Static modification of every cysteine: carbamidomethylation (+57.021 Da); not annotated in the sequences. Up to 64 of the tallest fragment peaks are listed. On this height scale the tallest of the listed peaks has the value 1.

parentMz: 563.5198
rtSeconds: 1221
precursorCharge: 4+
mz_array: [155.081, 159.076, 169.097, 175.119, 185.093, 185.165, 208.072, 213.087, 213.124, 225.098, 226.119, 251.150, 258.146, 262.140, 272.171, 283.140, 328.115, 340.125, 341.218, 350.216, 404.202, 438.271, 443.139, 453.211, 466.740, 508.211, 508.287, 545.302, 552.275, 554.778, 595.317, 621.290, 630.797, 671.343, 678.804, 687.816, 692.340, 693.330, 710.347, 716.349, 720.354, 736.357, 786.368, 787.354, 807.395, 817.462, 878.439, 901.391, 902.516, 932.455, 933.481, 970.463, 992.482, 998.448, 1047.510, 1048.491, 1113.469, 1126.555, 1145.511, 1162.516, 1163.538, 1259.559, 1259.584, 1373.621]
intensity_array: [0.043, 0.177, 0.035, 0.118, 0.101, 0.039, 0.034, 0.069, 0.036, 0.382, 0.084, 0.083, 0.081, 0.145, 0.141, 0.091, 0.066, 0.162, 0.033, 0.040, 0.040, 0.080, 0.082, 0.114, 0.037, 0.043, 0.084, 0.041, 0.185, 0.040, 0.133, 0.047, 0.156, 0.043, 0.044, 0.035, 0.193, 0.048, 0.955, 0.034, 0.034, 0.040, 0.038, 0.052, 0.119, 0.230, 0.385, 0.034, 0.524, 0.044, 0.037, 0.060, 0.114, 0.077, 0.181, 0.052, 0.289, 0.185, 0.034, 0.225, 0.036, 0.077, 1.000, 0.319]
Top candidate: SAVLHSDPANPDDDGRTQLDK [firm]
Chemical formula: C92H147N29O37
Monoisotopic mass: 2250.0513 Da
Precursor error: -0.5 ppm
Bond coverage: 13 of 20
From protein: pyridoxal 5'-phosphate synthase (SMACR_00947, A0A8S8ZPP2)
Position in protein: 211-231
Precursor neutral mass: 2250.050 Da
Termini: one end was not made by the enzyme
Peaks accounted for:
  262.140 y_2
  817.462 y_7
  466.740 y_8++
  1047.510 y_9
  1162.516 y_10
  1259.584 y_11
  1373.621 y_12
  159.076 b_2
  258.146 b_3
  508.287 b_5
  595.317 b_6
  710.347 b_7
  807.395 b_8
  404.202 b_8++
  878.439 b_9
  992.482 b_10
  1145.511 y_10-NH3
  621.290 y_11-H2O++
  678.804 y_12-NH3++
  692.340 b_7-H2O
  169.097 PA internal
  185.093 DP-CO internal
  213.087 DP internal
  225.098 HS internal
  251.150 LH internal
  283.140 PAN internal
  328.115 PDD internal
  340.125 HSD internal
  350.216 VLH internal
  443.139 PDDD internal
  453.211 LHSD internal

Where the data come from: The sample material stems from Sordaria macrospora. Recorded for this sample: strain: R19027 (wild type); genotype: wild type; genome: PRJNA391581; material: mycelium; time: 7 days; medium: BMM liquid medium; method: trypsin digestion, pH 8. Enzymatic digestion was performed using trypsin.